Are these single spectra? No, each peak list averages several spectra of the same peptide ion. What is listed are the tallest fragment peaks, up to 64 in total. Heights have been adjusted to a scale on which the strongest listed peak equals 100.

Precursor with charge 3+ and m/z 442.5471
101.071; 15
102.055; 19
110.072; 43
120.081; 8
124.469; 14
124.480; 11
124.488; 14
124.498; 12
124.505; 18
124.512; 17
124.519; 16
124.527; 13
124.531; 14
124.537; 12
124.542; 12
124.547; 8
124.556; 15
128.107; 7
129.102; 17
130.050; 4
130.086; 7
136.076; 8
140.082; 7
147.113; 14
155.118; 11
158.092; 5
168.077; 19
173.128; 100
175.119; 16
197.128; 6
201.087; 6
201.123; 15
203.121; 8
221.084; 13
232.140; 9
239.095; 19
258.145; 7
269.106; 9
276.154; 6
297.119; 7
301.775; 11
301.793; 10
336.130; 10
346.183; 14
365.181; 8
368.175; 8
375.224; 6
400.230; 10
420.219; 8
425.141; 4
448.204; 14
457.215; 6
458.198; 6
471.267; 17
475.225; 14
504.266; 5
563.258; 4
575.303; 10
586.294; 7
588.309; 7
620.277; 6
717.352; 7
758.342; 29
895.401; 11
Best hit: TVVMHGDDAPQR
Probability: 99%
Mods: none
Formula: C54H88N18O19S
Share of listed intensity explained: 37%
Backbone bonds with an ion: 7 of 11
Protein: Sulfate/thiosulfate import ATP-binding protein CysA (cysA, P16676)
Residues: 321-332
Organism: Escherichia coli
Order not fixed by the main ion series: T1-V2, V3-M4, G6-D7, P10-Q11
Ions assigned: 175.119 = y1, 400.230 = y3, 471.267 = y4, 586.294 = y5, 758.342 = y7, 895.401 = y8, 448.204 = y8++, 563.258 = y10++, 201.123 = b2, 158.092 = y1-NH3, 173.128 = a2, 368.175 = VMH internal, 425.141 = HGDD internal, 101.071 = imm Q, 110.072 = imm H

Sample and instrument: The sample derives from Escherichia coli. Fragmentation | HCD.